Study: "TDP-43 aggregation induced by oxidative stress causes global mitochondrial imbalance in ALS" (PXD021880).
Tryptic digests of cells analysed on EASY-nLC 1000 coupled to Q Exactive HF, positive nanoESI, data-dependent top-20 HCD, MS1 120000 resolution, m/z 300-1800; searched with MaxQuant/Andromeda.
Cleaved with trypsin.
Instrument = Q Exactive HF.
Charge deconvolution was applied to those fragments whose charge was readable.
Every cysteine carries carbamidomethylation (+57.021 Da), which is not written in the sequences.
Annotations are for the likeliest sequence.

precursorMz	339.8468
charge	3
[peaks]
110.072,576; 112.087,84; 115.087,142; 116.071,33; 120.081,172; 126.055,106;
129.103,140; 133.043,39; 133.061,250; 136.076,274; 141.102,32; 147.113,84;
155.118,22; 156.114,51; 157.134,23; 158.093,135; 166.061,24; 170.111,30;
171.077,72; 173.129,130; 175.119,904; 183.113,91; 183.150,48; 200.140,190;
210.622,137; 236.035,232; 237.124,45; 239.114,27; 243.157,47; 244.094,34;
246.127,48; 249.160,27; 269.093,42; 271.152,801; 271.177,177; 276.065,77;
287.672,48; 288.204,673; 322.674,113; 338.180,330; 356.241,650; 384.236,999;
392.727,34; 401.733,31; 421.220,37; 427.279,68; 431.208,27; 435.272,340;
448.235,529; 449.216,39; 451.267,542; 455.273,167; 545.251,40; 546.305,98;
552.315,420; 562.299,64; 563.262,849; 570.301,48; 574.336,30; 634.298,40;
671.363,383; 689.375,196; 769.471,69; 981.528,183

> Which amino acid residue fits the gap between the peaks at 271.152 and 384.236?
With a residue mass of 113.084, leucine or isoleucine (L/I) matches the gap of 113.084.

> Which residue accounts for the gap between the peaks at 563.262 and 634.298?
Delta = 71.036; match: alanine (A) (residue mass 71.037).

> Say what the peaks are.
175.119 = y_1 +R | 288.204 = y_2 +L | 448.235 = y_3 +C | 563.262 = y_4 +D | 634.298 = y_5 +A | 271.152 = b_2 +RN | 384.236 = b_3 +L | 455.273 = b_4 +A | 570.301 = b_5 +D | 158.093 = y_1-NH3 | 271.177 = y_2-NH3 | 545.251 = y_4-H2O | 243.157 = a_2 | 356.241 = a_3 | 427.279 = a_4 | 276.065 = internal DC | 112.087 = Imm-R-NH3 | 133.043 = Imm-C(cam)

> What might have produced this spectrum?
RNLADCLR (99%)

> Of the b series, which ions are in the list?
b2, b3, b4 and b5.

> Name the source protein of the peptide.
Proteasome subunit beta type-2 (Psmb2, Q9R1P3), residues 86 to 93.